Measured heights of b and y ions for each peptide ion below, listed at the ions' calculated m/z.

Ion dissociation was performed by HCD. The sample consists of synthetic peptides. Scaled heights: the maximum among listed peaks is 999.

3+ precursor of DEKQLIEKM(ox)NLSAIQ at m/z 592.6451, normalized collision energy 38
mass=147.08;height=999 [y1+]
mass=245.08;height=40 [b2+]
mass=260.16;height=130 [y2+]
mass=373.17;height=60 [b3+]
mass=501.23;height=130 [b4+]
mass=614.31;height=150 [b5+]
mass=623.31;height=60 [b10++]
mass=679.85;height=20 [b11++]
mass=727.40;height=80 [b6+]
mass=856.44;height=40 [b7+]
mass=984.54;height=10 [b8+]

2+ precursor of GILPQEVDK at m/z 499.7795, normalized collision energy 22
mass=171.11;height=260 [b2+]
mass=262.14;height=10 [y2+]
mass=284.20;height=290 [b3+]
mass=358.18;height=370 [y6++]
mass=414.73;height=609 [y7++]
mass=618.31;height=20 [y5+]
mass=715.36;height=999 [y6+]
mass=828.45;height=180 [y7+]

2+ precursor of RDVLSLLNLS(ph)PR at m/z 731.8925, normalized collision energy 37
mass=175.12;height=370 [y1+]
mass=272.14;height=240 [b2+]
mass=272.17;height=999 [y2+]
mass=371.20;height=60 [b3+]
mass=484.29;height=80 [b4+]
mass=571.32;height=40 [b5+]
mass=684.40;height=180 [b6+]
mass=797.49;height=220 [b7+]
mass=911.53;height=350 [b8+]
mass=1024.61;height=70 [b9+]

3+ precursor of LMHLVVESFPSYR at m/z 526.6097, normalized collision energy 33
mass=175.12;height=60 [y1+]
mass=261.64;height=340 [y4++]
mass=335.17;height=20 [y5++]
mass=338.18;height=30 [y2+]
mass=382.19;height=120 [b3+]
mass=425.21;height=170 [y3+]
mass=495.27;height=130 [b4+]
mass=522.27;height=999 [y4+]
mass=594.34;height=190 [b5+]
mass=669.34;height=60 [y5+]
mass=693.41;height=90 [b6+]
mass=756.37;height=100 [y6+]
mass=822.45;height=60 [b7+]
mass=885.41;height=20 [y7+]
mass=909.49;height=70 [b8+]

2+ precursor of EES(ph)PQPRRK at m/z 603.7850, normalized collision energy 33
mass=147.11;height=40 [y1+]
mass=259.09;height=20 [b2+]
mass=278.69;height=30 [y4++]
mass=303.21;height=40 [y2+]
mass=391.24;height=999 [y6++]
mass=474.74;height=130 [y7++]
mass=530.73;height=230 [b8++]
mass=539.26;height=20 [y8++]
mass=556.37;height=130 [y4+]